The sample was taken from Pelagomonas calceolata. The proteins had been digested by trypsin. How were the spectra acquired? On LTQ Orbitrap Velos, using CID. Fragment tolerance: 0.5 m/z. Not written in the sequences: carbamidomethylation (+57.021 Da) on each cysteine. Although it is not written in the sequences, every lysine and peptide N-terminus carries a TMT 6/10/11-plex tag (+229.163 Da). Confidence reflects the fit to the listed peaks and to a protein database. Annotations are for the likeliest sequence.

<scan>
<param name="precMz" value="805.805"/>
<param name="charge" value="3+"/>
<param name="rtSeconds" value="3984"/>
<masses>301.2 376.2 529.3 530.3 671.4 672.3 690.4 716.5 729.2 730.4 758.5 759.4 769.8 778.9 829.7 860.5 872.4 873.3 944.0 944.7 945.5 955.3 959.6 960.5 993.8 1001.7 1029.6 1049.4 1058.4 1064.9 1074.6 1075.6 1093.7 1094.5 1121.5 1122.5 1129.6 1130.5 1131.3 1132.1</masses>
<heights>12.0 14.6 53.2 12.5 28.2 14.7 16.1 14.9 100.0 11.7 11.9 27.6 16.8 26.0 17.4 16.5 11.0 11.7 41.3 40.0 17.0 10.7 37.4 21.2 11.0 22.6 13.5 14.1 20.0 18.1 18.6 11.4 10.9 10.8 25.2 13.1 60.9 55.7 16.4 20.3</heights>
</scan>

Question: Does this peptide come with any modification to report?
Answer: No modification to report.

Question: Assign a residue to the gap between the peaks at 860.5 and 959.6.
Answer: Subtraction gives 99.1, which matches the residue mass of valine (V) (99.1).

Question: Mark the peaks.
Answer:
* 759.4 = y7
* 860.5 = y8 +T
* 959.6 = y9 +V
* 1074.6 = y10 +D
* 716.5 = y11++ +K
* 829.7 = y13++ +IL
* 873.3 = y14++ +S
* 944.0 = y16++ +AA
* 1001.7 = y17++ +D
* 1058.4 = y18++ +L
* 301.2 = b1 +A
* 529.3 = b3 +LD
* 671.4 = b5 +AA
* 758.5 = b6 +S
* 729.2 = b10++
* 778.9 = b11++ +V
* 993.8 = b15++
* 1064.9 = b17++ +AA
* 1121.5 = b18++ +L
* 530.3 = b3 isotope
* 672.3 = b5 isotope
* 960.5 = y9 isotope
* 1075.6 = y10 isotope

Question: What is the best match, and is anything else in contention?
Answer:
1. ALDAASILKDVTTNNAALR: very strong, 99%

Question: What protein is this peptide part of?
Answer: Uncharacterized protein (PECAL_1P08790, A0A8J2S4D6), residues 54 to 72 (other genes whose proteins hold it: 1).